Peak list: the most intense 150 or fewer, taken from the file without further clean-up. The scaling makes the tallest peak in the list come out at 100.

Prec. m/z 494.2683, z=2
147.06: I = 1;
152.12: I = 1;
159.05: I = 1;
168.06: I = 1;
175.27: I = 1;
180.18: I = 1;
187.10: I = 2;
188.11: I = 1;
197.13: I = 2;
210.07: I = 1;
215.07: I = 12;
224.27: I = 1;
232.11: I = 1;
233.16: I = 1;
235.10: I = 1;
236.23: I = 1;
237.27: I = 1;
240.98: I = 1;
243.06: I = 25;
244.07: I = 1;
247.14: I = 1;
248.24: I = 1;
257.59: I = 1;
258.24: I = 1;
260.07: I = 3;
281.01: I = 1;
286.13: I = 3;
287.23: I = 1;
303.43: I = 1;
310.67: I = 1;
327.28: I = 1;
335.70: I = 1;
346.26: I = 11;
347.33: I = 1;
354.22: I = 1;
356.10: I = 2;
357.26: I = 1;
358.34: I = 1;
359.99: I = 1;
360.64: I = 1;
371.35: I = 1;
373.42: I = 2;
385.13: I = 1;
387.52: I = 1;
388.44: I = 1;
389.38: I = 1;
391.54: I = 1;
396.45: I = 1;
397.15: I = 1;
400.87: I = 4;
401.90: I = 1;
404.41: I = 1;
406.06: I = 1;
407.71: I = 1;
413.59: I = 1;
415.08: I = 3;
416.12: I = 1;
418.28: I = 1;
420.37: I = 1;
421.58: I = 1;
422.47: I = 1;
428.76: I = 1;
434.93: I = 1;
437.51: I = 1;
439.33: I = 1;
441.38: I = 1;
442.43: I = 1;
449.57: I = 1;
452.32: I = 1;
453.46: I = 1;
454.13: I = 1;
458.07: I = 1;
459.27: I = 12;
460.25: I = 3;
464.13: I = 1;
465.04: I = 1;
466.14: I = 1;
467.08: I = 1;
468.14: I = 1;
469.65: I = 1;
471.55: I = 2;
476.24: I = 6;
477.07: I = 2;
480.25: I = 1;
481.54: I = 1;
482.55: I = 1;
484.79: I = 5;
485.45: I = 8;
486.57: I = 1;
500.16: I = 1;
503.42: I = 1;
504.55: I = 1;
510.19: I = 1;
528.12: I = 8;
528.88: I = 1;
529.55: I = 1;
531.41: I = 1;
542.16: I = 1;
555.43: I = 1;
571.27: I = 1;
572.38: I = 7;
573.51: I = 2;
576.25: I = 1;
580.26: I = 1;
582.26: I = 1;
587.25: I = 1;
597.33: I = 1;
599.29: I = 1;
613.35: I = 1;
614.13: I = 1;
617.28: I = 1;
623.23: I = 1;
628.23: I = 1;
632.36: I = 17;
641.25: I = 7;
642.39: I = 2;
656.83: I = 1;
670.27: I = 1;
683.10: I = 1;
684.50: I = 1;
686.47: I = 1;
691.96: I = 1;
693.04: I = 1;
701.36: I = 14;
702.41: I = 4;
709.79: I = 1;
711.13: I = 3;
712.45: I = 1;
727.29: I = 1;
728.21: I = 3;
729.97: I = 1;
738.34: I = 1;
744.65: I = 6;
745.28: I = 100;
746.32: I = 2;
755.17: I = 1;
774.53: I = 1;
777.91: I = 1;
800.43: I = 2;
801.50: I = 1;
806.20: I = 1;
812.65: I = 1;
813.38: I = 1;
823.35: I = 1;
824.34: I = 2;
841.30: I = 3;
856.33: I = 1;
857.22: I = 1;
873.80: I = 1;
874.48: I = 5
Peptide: LEIENELK
Confidence: 0.70
Next best: LENEELLK [0.15]; IELQEEVK [0.10]
Neutral mass: 986.522 Da
Peaks accounted for, assuming the first: a2 215.07, b2 243.06, y2 260.07, b3 356.10, b3+i 357.26, parent-H2O(2+) 485.45, y5 632.36, b6-NH3 711.13, b6 728.21, y6 745.28, y6+i 746.32, b7-NH3 824.34, b7 841.30, y7 874.48

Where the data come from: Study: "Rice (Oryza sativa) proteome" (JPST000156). The biological material was derived from Oryza sativa. The sample: material: undifferentiated cultured cells; extract: tryptic digest; fraction: IEF fraction 1. enzyme=trypsin. The experiment used LTQ Orbitrap as its mass spectrometer. Fragment m/z values are accurate only to about 0.5.